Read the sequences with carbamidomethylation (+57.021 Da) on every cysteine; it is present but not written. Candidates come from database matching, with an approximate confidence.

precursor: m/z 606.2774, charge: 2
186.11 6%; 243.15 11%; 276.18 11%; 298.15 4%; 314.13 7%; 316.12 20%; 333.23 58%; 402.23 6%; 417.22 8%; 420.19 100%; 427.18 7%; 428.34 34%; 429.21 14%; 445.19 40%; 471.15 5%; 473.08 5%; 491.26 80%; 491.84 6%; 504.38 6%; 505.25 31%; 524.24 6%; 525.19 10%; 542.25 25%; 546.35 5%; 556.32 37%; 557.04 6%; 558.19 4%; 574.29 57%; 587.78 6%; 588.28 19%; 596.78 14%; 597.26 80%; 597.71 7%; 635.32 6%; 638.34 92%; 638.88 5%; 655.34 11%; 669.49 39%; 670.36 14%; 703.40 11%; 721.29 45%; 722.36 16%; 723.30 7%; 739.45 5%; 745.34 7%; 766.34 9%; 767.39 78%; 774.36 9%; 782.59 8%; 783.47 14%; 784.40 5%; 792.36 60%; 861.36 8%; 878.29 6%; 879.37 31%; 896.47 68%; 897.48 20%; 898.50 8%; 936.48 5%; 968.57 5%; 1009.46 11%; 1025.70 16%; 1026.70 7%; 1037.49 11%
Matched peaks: 276.18 y2; 298.15 b3-H2O; 316.12 b3; 333.23 y3; 402.23 y4-H2O; 417.22 a4; 420.19 y4; 427.18 b4-H2O; 445.19 b4; 491.26 y5; 505.25 y9++; 574.29 b5; 597.26 precursor-H2O++; 638.34 y6; 703.40 b6-H2O; 721.29 b6; 722.36 b6 iso1; 767.39 y7; 774.36 b7-H2O; 792.36 b7; 861.36 b8-H2O; 879.37 b8; 896.47 y8; 897.48 y8 iso1; 936.48 b9; 1009.46 y9; 1037.49 b10
Sequence: SDIEEFASGTR, 99%
Chemical formula: C50H78N14O21; Calculated monoisotopic mass: 1210.5466 Da; Share of listed intensity explained: 70%; Backbone bonds with an ion: 9 of 10; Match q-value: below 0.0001; Source protein: 2-oxoglutarate dehydrogenase, mitochondrial (AB1Y20_005154, A0AB34J521); Organism: Prymnesium parvum; Residues the ladder does not order: S1-D2

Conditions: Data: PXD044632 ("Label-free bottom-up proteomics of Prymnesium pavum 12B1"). The biological material was derived from Prymnesium parvum. Protease for the digest: trypsin. Instrument = Orbitrap Fusion; fragmentation = CID. Fragment masses are of low resolution, good to about 0.5 m/z.